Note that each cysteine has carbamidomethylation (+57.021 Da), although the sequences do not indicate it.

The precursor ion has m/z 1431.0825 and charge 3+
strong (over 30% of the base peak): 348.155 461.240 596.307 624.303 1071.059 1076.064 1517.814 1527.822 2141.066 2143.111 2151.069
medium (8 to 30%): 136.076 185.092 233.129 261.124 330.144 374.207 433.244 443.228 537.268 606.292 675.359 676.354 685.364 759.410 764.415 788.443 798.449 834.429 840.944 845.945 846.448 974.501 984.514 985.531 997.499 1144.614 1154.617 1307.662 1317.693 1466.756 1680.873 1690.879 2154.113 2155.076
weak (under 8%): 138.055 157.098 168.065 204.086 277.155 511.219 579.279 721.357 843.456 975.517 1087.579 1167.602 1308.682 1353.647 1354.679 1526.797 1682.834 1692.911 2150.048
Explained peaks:
mz,ion
136.076,immonium Y
157.098,SP-CO internal
185.092,SP internal
233.129,PY-CO internal
261.124,PY internal
277.155,LY internal
330.144,SPY-H2O internal
348.155,SPY internal
374.207,PYL internal
433.244,b(7)-H2O++
461.240,SPYL internal
537.268,PYLY internal
624.303,b(5)-H2O
675.359,y(6)
759.410,y(14)++
788.443,y(7)
840.944,y(15)++
974.501,y(9)
1071.059,y(19)++
1087.579,y(10)
1144.614,y(11)
1154.617,y(21)-H2O++
1307.662,y(12)
1517.814,y(14)
1680.873,y(15)
What it could be:
1. [Acetyl]-ETVNRIKLYSESLARYGKSPYLYPLYGLGELPQGFAR (probable)
PTMs: acetylation on the N-terminus
Calculated mass: 4290.2477 Da
Intensity explained: 48%
Bond coverage: 9 of 36
Species: Homo sapiens
Order not fixed by the main ion series: E1-K18, S19-L22, P24-L25, G29-E30, P32-R37

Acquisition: Taxonomy: Homo sapiens. Sample conditions: material: prostate tissue (FFPE radical prostatectomy); extract: whole cell protein extract, SAX fractionated; method: Super-SILAC spike-in reference, Q Exactive. Fragmentation = HCD.